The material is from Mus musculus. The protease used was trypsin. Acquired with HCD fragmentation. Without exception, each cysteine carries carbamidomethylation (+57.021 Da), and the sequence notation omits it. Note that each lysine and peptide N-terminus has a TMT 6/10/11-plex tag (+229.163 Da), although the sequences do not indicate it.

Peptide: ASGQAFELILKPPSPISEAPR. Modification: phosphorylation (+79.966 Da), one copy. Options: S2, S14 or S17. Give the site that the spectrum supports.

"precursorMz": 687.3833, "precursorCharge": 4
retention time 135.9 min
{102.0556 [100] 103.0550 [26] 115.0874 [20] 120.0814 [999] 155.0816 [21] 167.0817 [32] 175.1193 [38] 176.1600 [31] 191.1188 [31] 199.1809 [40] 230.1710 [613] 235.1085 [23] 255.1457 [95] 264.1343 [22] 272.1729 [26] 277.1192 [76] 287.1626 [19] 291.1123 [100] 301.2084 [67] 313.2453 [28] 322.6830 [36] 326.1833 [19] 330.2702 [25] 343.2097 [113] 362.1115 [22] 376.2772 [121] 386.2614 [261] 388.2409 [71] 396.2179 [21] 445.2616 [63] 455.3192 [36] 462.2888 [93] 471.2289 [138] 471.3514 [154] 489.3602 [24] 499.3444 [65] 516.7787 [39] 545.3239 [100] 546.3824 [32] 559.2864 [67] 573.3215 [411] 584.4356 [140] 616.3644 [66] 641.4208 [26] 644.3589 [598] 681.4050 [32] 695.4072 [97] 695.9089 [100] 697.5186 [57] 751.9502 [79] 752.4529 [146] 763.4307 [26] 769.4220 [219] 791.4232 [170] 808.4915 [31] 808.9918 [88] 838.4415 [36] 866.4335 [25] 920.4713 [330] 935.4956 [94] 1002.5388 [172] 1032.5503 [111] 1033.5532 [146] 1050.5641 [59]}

The modification sits at S14, so the peptide is ASGQAFELILKPPS[Phospho]PISEAPR. A fit to y5 at 559.2864 and y7 at 769.4220 is obtained with S14 and not with S17. What is seen for b4 at 573.3215, b5 at 644.3589 and b7 at 920.4713 fits S14 and does not fit S2.

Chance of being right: 0.99
Peak annotations:
y1	175.1193
y2	272.1729
y3	343.2097
y5	559.2864
y7	769.4220
b1	301.2084
b2	388.2409
b3	445.2616
b4	573.3215
b5	644.3589
b6	791.4232
b7	920.4713
b8	1033.5532
b11^2+	808.9918
y2-17	255.1457
y3-17	326.1833
y8-98	838.4415
y9-98	935.4956
y10-98	1032.5503
y10-98^2+	516.7787
y11-98^2+	695.4072
y12-98^2+	751.9502
y13-98^2+	808.4915
a4	545.3239
a5	616.3644
a6	763.4307
internal FE	277.1192
internal PPS[Phospho]	362.1115
internal KP	455.3192
internal LK	471.3514
internal ILK	584.4356
internal LILK	697.5186
imm(E)	102.0556
imm(F)	120.0814
whole tag	230.1710
y11-98^2+ iso1	695.9089